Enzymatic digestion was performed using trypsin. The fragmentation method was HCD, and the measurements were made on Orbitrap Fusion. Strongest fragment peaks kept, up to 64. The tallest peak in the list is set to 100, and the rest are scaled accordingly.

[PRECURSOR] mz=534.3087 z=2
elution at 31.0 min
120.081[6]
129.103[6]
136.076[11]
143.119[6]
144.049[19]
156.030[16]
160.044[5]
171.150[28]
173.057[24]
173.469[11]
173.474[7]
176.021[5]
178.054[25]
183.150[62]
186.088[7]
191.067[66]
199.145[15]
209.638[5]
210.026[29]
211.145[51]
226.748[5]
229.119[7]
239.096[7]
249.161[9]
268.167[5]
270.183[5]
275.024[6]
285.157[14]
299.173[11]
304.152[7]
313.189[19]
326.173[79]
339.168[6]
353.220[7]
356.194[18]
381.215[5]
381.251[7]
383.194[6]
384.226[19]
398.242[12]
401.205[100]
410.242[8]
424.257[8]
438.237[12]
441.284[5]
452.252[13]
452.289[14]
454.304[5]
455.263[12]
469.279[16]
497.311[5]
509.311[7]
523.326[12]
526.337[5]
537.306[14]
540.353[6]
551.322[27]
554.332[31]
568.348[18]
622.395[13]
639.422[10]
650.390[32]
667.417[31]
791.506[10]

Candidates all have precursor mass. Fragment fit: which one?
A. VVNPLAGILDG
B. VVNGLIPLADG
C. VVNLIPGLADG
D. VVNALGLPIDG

Option D: VVNALGLPIDG. Series b and y, matched ions: 6 for A, 3 for B, 3 for C and 9 for D.

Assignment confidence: confident
Matched peaks:
191.07: y2
304.15: y3
401.21: y4
199.15: b2
313.19: b3
384.23: b4
497.31: b5
554.33: b6
667.42: b7
173.06: y2-H2O
383.19: y4-H2O
537.31: b6-NH3
650.39: b7-NH3
171.15: a2
526.34: a6
639.42: a7
268.17: int. GLP
285.16: int. VNA
299.17: int. NAL
326.17: int. PID
356.19: int. NALG
381.25: int. LGLP
398.24: int. VNAL